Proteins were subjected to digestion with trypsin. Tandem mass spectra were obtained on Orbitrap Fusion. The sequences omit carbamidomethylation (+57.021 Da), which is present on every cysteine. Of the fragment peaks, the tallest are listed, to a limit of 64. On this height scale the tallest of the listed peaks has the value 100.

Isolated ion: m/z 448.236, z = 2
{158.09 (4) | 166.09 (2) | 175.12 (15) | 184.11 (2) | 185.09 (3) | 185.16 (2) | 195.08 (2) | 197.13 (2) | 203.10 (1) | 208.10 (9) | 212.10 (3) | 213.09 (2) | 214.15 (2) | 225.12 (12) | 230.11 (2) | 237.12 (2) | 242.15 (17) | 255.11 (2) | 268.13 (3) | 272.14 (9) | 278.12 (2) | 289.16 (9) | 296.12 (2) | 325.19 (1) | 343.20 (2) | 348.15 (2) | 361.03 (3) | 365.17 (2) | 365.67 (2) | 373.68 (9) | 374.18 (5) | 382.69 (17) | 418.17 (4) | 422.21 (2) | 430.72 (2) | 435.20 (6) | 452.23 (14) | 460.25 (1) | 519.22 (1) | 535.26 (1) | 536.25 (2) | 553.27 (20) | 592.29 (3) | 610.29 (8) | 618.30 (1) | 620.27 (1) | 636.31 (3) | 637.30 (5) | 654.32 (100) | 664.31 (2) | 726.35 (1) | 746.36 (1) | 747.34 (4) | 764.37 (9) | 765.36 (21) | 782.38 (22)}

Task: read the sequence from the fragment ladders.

The neutral mass is 894.457 Da for the 2+ precursor at m/z 448.236.

The y-ion series, read from the C-terminus, with a start of 19.018 (water plus a proton):
y1 175.12: +156.10 = R
y2 289.16: +114.04 = N
y3 452.23: +163.07 = Y
y4 553.27: +101.04 = T
y5 654.32: +101.05 = T
y6 782.38: +128.06 = Q
Gap from the last y ion to MH+: 113.08 = L/I

Record: peptide IQTTYNR, matched; mass 894.456 Da, calculated. Note that the steps do not separate L from I.

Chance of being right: 0.99
Fragment ions: y1-17 158.09, y1 175.12, int TT-18 185.09, int TT 203.10, int QT-18 212.10, a2 214.15, b2-17 225.12, int QT 230.11, b2 242.15, y2-17 272.14, int YN 278.12, y2 289.16, b3-18 325.19, y6-18^2 382.69, y3-17 435.20, y3 452.23, y4-18 535.26, y4 553.27, y5-18 636.31, y5-17 637.30, y5 654.32, y6-18 764.37, y6-17 765.36, y6 782.38